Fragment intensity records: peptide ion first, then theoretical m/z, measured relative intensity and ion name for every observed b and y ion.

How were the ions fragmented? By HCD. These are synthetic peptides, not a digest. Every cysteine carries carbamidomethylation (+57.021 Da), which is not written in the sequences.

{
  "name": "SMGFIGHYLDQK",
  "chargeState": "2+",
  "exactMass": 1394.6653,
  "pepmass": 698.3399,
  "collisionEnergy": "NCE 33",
  "peak_list": [[147.113,0.30,"y1"],[219.080,0.52,"b2"],[275.171,0.43,"y2"],[276.101,0.78,"b3"],[390.198,0.23,"y3"],[402.206,0.04,"y6++"],[423.170,0.29,"b4"],[430.717,0.07,"y7++"],[487.259,0.09,"y8++"],[503.282,0.26,"y4"],[536.254,0.02,"b5"],[560.793,0.05,"y9++"],[589.304,0.19,"y10++"],[654.824,0.06,"y11++"],[666.346,0.37,"y5"],[730.334,0.18,"b7"],[803.405,0.24,"y6"],[860.426,1.00,"y7"],[893.397,0.18,"b8"],[973.510,0.49,"y8"],[1006.482,0.08,"b9"],[1120.579,0.12,"y9"],[1121.508,0.34,"b10"],[1177.600,0.57,"y10"],[1249.567,0.04,"b11"]]
}

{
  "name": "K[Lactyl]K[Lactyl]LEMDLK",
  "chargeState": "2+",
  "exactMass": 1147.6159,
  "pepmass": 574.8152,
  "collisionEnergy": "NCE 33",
  "peak_list": [[147.113,0.47,"y1"],[260.197,0.76,"y2"],[375.224,0.16,"y3"],[401.239,0.67,"b2"],[474.757,0.02,"y7++"],[506.264,0.22,"y4"],[514.324,0.32,"b3"],[635.307,0.27,"y5"],[643.366,0.19,"b4"],[748.391,1.00,"y6"],[774.407,0.05,"b5"],[889.434,0.19,"b6"],[948.507,0.44,"y7"],[1002.518,0.01,"b7"]]
}

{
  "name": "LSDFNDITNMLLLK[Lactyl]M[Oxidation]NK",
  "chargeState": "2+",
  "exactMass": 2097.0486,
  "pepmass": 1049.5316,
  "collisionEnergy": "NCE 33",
  "peak_list": [[147.113,0.11,"y1"],[201.123,0.19,"b2"],[261.156,0.24,"y2"],[316.150,0.58,"b3"],[408.191,0.74,"y3"],[463.219,0.08,"b4"],[577.262,0.11,"b5"],[608.307,1.00,"y4"],[692.289,0.32,"b6"],[721.391,0.79,"y5"],[805.373,0.08,"b7"],[834.475,0.53,"y6"],[947.559,0.47,"y7"],[1020.463,0.04,"b9"],[1078.600,0.21,"y8"],[1151.504,0.12,"b10"],[1293.691,0.76,"y10"],[1406.775,0.15,"y11"],[1521.802,0.12,"y12"],[1635.844,0.10,"y13"]]
}

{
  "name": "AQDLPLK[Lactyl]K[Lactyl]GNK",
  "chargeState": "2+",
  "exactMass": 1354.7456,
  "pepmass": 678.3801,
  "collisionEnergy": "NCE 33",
  "peak_list": [[147.113,0.06,"y1"],[200.103,0.29,"b2"],[261.156,0.03,"y2"],[315.130,0.80,"b3"],[318.177,0.08,"y3"],[428.214,0.04,"b4"],[464.777,0.12,"y7++"],[518.293,0.19,"y4"],[578.832,0.01,"y9++"],[718.409,0.15,"y5"],[831.493,0.07,"y6"],[928.546,1.00,"y7"],[1041.630,0.13,"y8"],[1156.657,0.23,"y9"]]
}

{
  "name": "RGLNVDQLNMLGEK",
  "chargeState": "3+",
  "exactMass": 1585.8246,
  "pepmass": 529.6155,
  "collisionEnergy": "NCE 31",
  "peak_list": [[147.113,0.29,"y1"],[164.111,0.01,"b3++"],[214.130,0.04,"b2"],[221.132,0.04,"b4++"],[270.666,0.04,"b5++"],[276.155,0.10,"y2"],[289.154,0.01,"y5++"],[327.214,0.22,"b3"],[328.180,0.13,"b6++"],[333.177,0.24,"y3"],[441.257,1.00,"b4"],[446.261,0.30,"y4"],[448.751,0.01,"b8++"],[466.747,0.01,"y8++"],[505.773,0.04,"b9++"],[524.261,0.01,"y9++"],[540.325,0.38,"b5"],[571.293,0.03,"b10++"],[577.301,0.20,"y5"],[655.352,0.40,"b6"],[656.346,0.28,"b12++"],[691.344,0.55,"y6"],[720.867,0.01,"b13++"],[783.411,0.46,"b7"],[804.428,0.28,"y7"],[896.495,0.03,"b8"],[932.487,0.12,"y8"],[1010.538,0.04,"b9"],[1047.514,0.08,"y9"],[1141.578,0.01,"b10"],[1311.684,0.01,"b12"]]
}

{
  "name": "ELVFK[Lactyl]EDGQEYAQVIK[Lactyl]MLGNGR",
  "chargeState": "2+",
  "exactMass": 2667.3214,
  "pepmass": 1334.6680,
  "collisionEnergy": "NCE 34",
  "peak_list": [[175.119,0.83,"y1"],[232.140,0.35,"y2"],[243.134,0.67,"b2"],[342.202,0.30,"b3"],[346.183,0.22,"y3"],[403.205,0.80,"y4"],[516.289,0.49,"y5"],[647.329,0.80,"y6"],[847.445,1.00,"y7"],[960.530,0.58,"y8"],[1059.598,0.49,"y9"],[1187.656,0.51,"y10"],[1247.579,0.22,"b10"],[1247.612,0.22,"b21++"],[1258.694,0.45,"y11"],[1421.757,0.53,"y12"],[1850.906,0.31,"y16"],[1979.949,0.36,"y17"]]
}